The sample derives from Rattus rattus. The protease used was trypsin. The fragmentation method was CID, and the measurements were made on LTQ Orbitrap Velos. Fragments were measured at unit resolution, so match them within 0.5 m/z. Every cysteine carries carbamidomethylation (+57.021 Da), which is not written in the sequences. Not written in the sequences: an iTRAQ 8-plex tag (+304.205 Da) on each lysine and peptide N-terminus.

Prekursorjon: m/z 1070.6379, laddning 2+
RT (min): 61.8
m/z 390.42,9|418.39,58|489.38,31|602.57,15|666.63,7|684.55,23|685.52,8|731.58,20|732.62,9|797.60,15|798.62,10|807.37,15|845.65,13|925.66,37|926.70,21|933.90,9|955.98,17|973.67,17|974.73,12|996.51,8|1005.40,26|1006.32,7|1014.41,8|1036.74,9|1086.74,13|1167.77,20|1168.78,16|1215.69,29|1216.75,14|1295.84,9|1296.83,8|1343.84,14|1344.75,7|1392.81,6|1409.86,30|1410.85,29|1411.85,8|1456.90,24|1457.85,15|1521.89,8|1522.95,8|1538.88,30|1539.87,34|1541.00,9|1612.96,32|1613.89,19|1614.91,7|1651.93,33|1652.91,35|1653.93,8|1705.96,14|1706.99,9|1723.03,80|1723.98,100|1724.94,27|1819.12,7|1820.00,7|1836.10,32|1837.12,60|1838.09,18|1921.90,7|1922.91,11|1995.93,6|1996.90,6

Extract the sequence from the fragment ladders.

The precursor is at m/z 1070.6379, its charge is 2+, and its neutral mass is 2139.261 Da.

y ladder, read from the C-terminal end, beginning with water plus a proton (19.018):
y ion 684.55: +665.53 = an open gap
y ion 797.60: +113.05 = L/I
y ion 925.66: +128.06 = Q
y ion 1167.77: +242.11 = a gap that fits E + L/I, or N + Q (order open)
y ion 1295.84: +128.07 = Q
y ion 1409.86: +114.02 = N
y ion 1538.88: +129.02 = E
y ion 1651.93: +113.05 = L/I
y ion 1723.03: +71.10 = A
MH+ - last y ion: 417.24 = L/I with the terminal +304.21

b ladder from the N-terminus, baseline proton = 1.007:
b1 418.39: +417.38 = L/I with the terminal +304.21
b2 489.38: +70.99 = A
b3 602.57: +113.19 = L/I
b4 731.58: +129.01 = E
b5 845.65: +114.07 = N
b6 973.67: +128.02 = Q
b7 1086.74: +113.07 = L/I
b8 1215.69: +128.95 = E
b9 1343.84: +128.15 = Q
b10 1456.90: +113.06 = L/I
b11 1612.96: +156.06 = R
From the final b ion to the full peptide (MH+, water subtracted): 509.30 = an open gap

Sequence with mass gaps: LALENQLEQLR<gap 509.30>. Any L could be I.

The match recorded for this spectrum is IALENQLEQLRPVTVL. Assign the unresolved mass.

509.30 Da is PVTVL, whose residues add up to 509.321.
The whole peptide comes to 2139.257 Da, against 2139.261 measured.

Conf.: 99%
Fragment ions: a1 (390.42); b1 (418.39); b2 (489.38); b3 (602.57); y6-H2O (666.63); y6 (684.55); y6 iso1 (685.52); b4 (731.58); b4 iso1 (732.62); y7 (797.60); y7 iso1 (798.62); b5 (845.65); y8 (925.66); y8 iso1 (926.70); b6 (973.67); b6 iso1 (974.73); b15++ (1005.40); y9-H2O (1036.74); b7 (1086.74); y10 (1167.77); y10 iso1 (1168.78); b8 (1215.69); b8 iso1 (1216.75); y11 (1295.84); y11 iso1 (1296.83); b9 (1343.84); b9 iso1 (1344.75); y12-NH3 (1392.81); y12 (1409.86); y12 iso1 (1410.85); b10 (1456.90); b10 iso1 (1457.85); y13-NH3 (1521.89); y13-NH3 iso1 (1522.95); y13 (1538.88); y13 iso1 (1539.87); b11 (1612.96); b11 iso1 (1613.89); y14 (1651.93); y14 iso1 (1652.91); y15-NH3 (1705.96); y15-NH3 iso1 (1706.99); y15 (1723.03); y15 iso1 (1723.98)